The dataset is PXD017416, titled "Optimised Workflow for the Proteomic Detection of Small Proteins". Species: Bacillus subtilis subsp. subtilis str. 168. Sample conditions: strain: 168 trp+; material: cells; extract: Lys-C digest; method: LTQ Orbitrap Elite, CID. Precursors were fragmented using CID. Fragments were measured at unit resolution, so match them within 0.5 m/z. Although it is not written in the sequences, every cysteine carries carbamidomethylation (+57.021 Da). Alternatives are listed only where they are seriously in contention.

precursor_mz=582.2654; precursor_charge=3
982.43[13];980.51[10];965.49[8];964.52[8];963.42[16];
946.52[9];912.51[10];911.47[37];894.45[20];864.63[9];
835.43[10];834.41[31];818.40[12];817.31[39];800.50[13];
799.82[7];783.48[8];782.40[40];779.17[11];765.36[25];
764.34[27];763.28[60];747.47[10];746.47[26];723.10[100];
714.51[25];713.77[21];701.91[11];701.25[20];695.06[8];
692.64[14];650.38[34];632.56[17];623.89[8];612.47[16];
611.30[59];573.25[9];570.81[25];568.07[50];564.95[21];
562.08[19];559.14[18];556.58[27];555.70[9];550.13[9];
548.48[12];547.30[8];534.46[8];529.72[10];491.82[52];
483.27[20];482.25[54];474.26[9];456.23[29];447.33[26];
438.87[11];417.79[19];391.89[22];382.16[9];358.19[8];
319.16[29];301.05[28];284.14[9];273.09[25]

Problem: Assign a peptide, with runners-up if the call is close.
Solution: NWGYELAEK(+43.01)EYGDK (prob. 90%)

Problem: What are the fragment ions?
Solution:
y12²⁺ 723.10
b6 763.28
y5 611.30
y4 482.25
y8²⁺ 491.82
b9²⁺ 568.07
y6 782.40
y7 911.47
b5 650.38
b7 834.41
y7²⁺ 456.23
y3 319.16
b2 301.05
y6²⁺ 391.89
b11²⁺ or y12-H2O²⁺ 713.77
y4 isotope 483.27
y7-NH3 894.45
b7²⁺ 417.79
b10²⁺ 632.56
y5 isotope 612.47
b8 963.42
y8 982.43
y9²⁺ 548.48
y7 isotope 912.51
b7 isotope 835.43
b2-NH3 284.14
b8 isotope 964.52
b3 358.19
y6 isotope 783.48
b13²⁺ 799.82